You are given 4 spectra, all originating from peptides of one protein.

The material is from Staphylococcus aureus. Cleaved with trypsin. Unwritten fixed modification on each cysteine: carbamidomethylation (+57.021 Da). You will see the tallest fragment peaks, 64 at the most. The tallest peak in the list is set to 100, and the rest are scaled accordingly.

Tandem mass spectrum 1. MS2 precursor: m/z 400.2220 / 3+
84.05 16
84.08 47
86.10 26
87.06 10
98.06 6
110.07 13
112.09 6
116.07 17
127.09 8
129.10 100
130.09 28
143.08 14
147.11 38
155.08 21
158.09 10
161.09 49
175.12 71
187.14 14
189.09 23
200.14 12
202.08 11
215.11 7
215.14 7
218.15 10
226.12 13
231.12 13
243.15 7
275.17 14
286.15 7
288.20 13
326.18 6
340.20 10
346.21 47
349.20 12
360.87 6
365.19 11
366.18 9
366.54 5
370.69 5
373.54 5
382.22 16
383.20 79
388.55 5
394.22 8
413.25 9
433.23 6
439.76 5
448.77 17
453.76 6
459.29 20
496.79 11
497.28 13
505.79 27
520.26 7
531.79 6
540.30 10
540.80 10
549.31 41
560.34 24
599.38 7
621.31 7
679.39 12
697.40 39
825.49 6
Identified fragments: 84.08 Imm-K-17; 86.10 Imm-L/I; 87.06 Imm-N; 110.07 Imm-H; 129.10 y1-18; 130.09 y1-17; 147.11 y1; 161.09 a2; 187.14 internal-TI-28; 189.09 b2; 200.14 y2-18; 202.08 internal-SN; 215.14 internal-TI; 218.15 y2; 275.17 y3; 340.20 y7-18^2; 346.21 y4; 349.20 y7^2; 366.54 y11^3; 370.69 b7^2; 394.22 p-18^3; 413.25 y8^2; 439.76 y9-18^2; 448.77 y9^2; 459.29 y5; 496.79 y10-18^2; 497.28 y10-17^2; 505.79 y10^2; 540.30 y11-18^2; 540.80 y11-17^2; 549.31 y11^2; 560.34 y6; 621.31 b6-18; 679.39 y7-18; 697.40 y7; 825.49 y8
Peptide call: TSNAKHTIAGAK (99%)

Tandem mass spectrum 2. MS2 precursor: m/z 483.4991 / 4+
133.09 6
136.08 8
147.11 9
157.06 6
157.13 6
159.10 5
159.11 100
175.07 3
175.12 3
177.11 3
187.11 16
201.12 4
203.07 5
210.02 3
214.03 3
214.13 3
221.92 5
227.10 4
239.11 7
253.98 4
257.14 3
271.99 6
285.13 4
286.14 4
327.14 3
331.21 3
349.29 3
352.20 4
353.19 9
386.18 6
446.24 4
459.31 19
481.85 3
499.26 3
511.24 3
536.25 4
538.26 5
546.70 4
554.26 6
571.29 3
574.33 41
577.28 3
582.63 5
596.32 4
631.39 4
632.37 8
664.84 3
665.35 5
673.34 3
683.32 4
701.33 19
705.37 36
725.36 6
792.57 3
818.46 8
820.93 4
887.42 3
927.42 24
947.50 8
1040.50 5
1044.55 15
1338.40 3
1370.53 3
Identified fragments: 147.11 y1; 159.11 a2; 175.07 internal-SD-28; 187.11 b2; 203.07 internal-SD; 214.13 internal-GR; 227.10 internal-PE; 239.11 internal-TH; 257.14 internal-HF-28; 285.13 internal-HF; 352.20 internal-LTH; 353.19 y6^2; 386.18 internal-THF; 459.31 y4; 574.33 y5; 596.32 y10^2; 664.84 y11^2; 705.37 y6; 818.46 y7; 887.42 b8; 947.50 y8; 1044.55 y9
Peptide call: SVSDLTHFPEIMDGRVK (99%)

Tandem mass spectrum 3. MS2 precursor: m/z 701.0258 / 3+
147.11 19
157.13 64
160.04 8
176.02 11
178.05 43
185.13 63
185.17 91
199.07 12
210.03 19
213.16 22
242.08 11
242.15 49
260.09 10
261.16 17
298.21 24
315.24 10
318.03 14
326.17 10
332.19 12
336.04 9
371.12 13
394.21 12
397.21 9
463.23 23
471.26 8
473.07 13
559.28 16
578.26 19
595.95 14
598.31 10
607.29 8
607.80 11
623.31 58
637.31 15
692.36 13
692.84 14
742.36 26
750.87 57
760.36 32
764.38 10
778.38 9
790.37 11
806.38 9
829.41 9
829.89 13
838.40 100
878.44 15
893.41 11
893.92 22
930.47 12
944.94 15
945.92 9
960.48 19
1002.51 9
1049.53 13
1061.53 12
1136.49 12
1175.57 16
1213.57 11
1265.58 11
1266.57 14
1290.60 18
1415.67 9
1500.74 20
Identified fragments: 147.11 y1; 157.13 a2; 185.13 b2; 261.16 y2; 298.21 b3; 332.19 y3; 463.23 y4; 578.26 y5; 760.36 y7-18; 778.38 y7; 829.41 y16-18^2; 829.89 y16-17^2; 838.40 y16^2; 893.41 y8; 893.92 y17-17^2; 1136.49 y10
Peptide call: AIIQPGGSIKDQDSIDMANK (99%)
Further peaks fit a co-eluting peptide: IVDGSEPLDNTSIHPESYK (3+), giving 213.16 b2; 397.21 y3; 623.31 y5; 960.48 y8; 1061.53 y9; 1175.57 y10; 1290.60 y11; 1500.74 y13

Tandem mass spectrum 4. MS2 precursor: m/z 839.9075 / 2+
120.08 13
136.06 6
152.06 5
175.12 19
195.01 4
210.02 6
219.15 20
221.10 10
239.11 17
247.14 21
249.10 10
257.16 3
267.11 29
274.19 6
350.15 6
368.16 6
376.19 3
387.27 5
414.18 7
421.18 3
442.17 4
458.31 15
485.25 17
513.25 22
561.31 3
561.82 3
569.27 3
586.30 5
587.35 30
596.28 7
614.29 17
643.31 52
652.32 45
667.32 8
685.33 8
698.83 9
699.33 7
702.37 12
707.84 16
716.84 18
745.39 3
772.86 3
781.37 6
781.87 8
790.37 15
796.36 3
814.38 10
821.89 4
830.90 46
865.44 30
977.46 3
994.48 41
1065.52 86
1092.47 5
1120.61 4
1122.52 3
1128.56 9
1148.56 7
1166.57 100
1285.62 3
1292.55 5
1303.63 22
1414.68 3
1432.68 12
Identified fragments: 120.08 Imm-F; 175.12 y1; 219.15 a2; 221.10 internal-HT-18; 239.11 internal-HT; 247.14 b2; 249.10 internal-EH-18; 257.16 y2-17; 267.11 internal-EH; 274.19 y2; 350.15 internal-EHT-18; 368.16 internal-EHT; 376.19 b3; 387.27 y3; 414.18 internal-FEH; 458.31 y4; 485.25 a4; 513.25 b4; 586.30 a5; 587.35 y5; 596.28 b5-18; 614.29 b5; 643.31 y11-18^2; 652.32 y11^2; 667.32 b6-18; 685.33 b6; 702.37 y6; 707.84 y12-18^2; 716.84 y12^2; 781.37 y13-18^2; 781.87 y13-18^2+i; 790.37 y13^2; 796.36 b7-18; 814.38 b7; 830.90 p-18^2; 865.44 y7; 977.46 y8-17; 994.48 y8; 1065.52 y9; 1092.47 b9; 1148.56 y10-18; 1166.57 y10; 1285.62 y11-18; 1292.55 b11; 1303.63 y11; 1432.68 y12
Peptide call: VFEHTAEYDEAIVR (99%)

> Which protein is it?
Bifunctional purine biosynthesis protein PurH (purH, P67543).

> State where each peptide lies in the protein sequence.
SVSDLTHFPEIMDGRVK (47-63), VFEHTAEYDEAIVR (173-186), TSNAKHTIAGAK (210-221), AIIQPGGSIKDQDSIDMANK (458-477).

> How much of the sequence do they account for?
63 of its 492 residues (13%).